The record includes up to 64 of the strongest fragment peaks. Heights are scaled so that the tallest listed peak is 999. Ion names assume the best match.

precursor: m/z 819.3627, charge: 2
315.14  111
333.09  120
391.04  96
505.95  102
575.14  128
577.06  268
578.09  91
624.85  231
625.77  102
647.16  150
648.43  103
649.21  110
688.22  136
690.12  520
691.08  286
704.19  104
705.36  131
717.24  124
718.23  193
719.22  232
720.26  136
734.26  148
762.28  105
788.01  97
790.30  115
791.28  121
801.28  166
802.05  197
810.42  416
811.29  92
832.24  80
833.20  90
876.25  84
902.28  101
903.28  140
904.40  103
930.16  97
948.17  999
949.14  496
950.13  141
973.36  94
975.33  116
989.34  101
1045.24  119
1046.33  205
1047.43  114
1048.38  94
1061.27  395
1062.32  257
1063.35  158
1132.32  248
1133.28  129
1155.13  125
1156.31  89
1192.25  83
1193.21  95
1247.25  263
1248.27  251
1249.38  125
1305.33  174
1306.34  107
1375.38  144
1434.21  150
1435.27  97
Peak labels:
  333.09 y3+
  391.04 b4+
  505.95 b5+
  575.14 y5+
  577.06 b6+
  578.09 b6+ isotope
  688.22 y13++
  690.12 b7+
  691.08 b7+ isotope
  704.19 y6+
  810.42 prec-H2O++
  930.16 y8-H2O+
  948.17 y8+
  949.14 y8+ isotope
  1045.24 b10-H2O+
  1061.27 y9+
  1062.32 y9+ isotope
  1132.32 y10+
  1133.28 y10+ isotope
  1192.25 b11+
  1247.25 y11+
  1248.27 y11+ isotope
  1305.33 b12+
  1306.34 b12+ isotope
  1375.38 y13+
Best match: DFGADAIEDEEIEGK
P(correct): 0.99
Other candidates: none close
Mass error: +0.3 ppm | Share of listed intensity explained: 55% | Backbone bonds with an ion: 9 of 14 | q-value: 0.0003 | Precursor neutral mass: 1636.711 Da | Order taken from the database: D1-F2, G3-A4, E8-D9, E13-K15

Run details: Sample origin: Ceratopteris richardii. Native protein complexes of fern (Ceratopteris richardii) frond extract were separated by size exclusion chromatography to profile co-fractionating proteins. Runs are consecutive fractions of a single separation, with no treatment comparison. The sample: run type: fraction series; material: frond extract; extract: native extract, size exclusion chromatography. enzyme=trypsin. The mass spectrometer used for acquisition was Orbitrap Fusion. The fragment scans are low resolution (about ±0.5 m/z).